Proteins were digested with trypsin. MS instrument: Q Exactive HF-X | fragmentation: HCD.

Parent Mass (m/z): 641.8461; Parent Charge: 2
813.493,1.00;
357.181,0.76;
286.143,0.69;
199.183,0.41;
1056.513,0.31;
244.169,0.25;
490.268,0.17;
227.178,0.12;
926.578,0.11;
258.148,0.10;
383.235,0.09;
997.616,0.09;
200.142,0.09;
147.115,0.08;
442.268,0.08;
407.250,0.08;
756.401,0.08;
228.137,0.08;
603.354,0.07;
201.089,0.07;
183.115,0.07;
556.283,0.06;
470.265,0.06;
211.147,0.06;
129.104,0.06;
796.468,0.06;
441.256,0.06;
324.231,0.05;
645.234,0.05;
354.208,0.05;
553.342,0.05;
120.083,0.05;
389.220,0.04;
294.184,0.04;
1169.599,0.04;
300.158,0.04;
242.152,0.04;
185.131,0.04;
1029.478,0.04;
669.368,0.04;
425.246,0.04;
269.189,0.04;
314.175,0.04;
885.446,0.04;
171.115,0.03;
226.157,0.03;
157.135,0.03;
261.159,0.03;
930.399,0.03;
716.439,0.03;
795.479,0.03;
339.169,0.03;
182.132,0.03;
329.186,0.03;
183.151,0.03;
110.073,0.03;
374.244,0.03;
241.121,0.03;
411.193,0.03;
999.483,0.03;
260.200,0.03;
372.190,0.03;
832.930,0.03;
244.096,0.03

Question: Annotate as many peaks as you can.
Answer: y1 +K at 147.115 | y2 +F at 294.184 | y3 +F at 441.256 | y4 +D at 556.283 | y5 +I at 669.368 | y6 +S at 756.401 | y7 +E at 885.446 | y8 +N at 999.483 | y9 +G at 1056.513 | y10 +L at 1169.599 | b2 +LL at 227.178 | y1-H2O at 129.104 | a2 at 199.183 | F immonium at 120.083

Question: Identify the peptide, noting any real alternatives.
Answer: LLGNESIDFFK (99%)
Probable second peptide in the scan: DGLAIPLITQNK, 2+, precursor 641.88. Ions: y2 at 261.159 | b3 at 286.143 | b4 at 357.181 | y3 at 389.220 | b5 at 470.265 | y4 at 490.268 | y5 at 603.354 | y6 at 716.439 | y7 at 813.493 | y8 at 926.578 | y9 at 997.616